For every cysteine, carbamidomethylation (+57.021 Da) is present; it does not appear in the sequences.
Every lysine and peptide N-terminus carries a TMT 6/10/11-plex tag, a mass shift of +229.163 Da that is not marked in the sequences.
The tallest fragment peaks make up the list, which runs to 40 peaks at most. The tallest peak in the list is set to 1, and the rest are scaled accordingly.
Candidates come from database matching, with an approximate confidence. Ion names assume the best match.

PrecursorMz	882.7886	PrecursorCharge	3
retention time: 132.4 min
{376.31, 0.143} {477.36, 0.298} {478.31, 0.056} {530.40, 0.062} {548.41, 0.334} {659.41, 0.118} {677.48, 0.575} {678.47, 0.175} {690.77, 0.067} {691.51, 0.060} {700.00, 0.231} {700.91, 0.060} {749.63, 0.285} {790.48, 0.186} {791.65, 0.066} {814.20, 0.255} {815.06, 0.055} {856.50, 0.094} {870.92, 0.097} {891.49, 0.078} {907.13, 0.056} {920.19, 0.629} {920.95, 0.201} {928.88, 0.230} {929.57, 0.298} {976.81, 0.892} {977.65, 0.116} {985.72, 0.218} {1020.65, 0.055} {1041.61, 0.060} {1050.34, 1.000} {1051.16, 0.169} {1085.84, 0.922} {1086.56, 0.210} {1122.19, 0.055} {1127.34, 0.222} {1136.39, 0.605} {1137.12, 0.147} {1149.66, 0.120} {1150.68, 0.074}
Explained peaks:
mz,ion
376.31,y1+
477.36,y2+
548.41,y3+
677.48,y4+
790.48,y5+
891.49,y6+
1020.65,y7+
1149.66,y8+
700.00,b10++
749.63,b11++
814.20,b12++
928.88,b14++
985.72,b15++
1050.34,b16++
1085.84,b17++
1136.39,b18++
530.40,y3-H2O+
659.41,y4-H2O+
690.77,b10-H2O++
920.19,b14-H2O++
478.31,y2+ 13C
678.47,y4+ 13C
791.65,y5+ 13C
Best match: TSHVQEEQTEVEETIEATK
Confidence: confident, 99%
Modifications: only the fixed ones
Calculated monoisotopic mass: 2645.3438 Da
Error: +0.1 ppm
Explained intensity: 70%
Bonds covered: 9 of 18
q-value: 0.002
Protein match: Neurofilament light polypeptide (Nefl, P08551)
Observed mass: 2645.344 Da
Peptide ends: one end was not made by the enzyme
Residues the ladder does not order: T1-E10

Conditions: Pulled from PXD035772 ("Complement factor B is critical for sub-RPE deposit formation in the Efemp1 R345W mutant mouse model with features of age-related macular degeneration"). This sample is of Mus musculus origin. Proteins were proteolysed with trypsin. Precursors were fragmented using CID; instrument: Orbitrap Fusion Lumos. The fragment scans are low resolution (about ±0.5 m/z).